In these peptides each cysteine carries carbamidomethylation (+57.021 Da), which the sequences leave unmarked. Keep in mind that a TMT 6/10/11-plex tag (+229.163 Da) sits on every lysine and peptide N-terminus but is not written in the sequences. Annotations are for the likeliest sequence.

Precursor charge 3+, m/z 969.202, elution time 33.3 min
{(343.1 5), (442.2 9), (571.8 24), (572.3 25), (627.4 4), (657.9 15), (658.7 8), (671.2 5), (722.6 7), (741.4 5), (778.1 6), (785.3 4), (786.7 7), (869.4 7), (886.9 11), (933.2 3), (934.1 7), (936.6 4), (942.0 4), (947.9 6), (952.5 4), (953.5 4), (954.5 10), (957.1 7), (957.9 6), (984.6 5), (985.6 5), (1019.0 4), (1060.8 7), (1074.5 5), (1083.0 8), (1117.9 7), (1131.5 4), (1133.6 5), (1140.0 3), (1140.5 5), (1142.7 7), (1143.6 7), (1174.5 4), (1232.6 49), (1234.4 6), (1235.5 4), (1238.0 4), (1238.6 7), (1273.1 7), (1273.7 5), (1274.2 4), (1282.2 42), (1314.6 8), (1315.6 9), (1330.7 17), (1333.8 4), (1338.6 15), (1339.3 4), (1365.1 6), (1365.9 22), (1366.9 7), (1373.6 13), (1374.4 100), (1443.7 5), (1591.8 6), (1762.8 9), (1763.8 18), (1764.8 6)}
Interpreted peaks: {"y7": 785.3, "y8": 1142.7, "y8++": 572.3, "y10": 1314.6, "y10++": 657.9, "y11": 1443.7, "y14++": 886.9, "y16++": 1019.0, "y17++": 1083.0, "y18++": 1140.0, "y20++": 1232.6, "y21++": 1282.2, "b1": 343.1, "b2": 442.2, "b4": 627.4, "b5": 741.4, "b6": 869.4, "b8": 1133.6, "b10": 1333.8, "b12": 1591.8, "b14": 1763.8, "b17++": 1174.5, "b18++": 1238.6, "b20++": 1330.7, "b21++": 1365.9, "y21-H2O++": 1273.1, "b7-H2O": 952.5, "b7-NH3": 953.5, "b10-H2O": 1315.6, "b14 isotope": 1764.8}
Peptide call: LVGQNQTYTVQ(deam)EGDKNLQAIAR (0.98)
Modifications: deamidation on Q11
Formula: C120[13C]8H211N33[15N]2O41
Calculated mass: 2904.5711 Da
Explained intensity: 50%
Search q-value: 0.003
Taxon: Escherichia coli
Neutral mass: 2904.584 Da

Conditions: Organism(s): Escherichia coli. The proteins were cleaved with trypsin. Spectra from Orbitrap Fusion, fragmentation method CID. Fragments were measured at unit resolution, so match them within 0.5 m/z.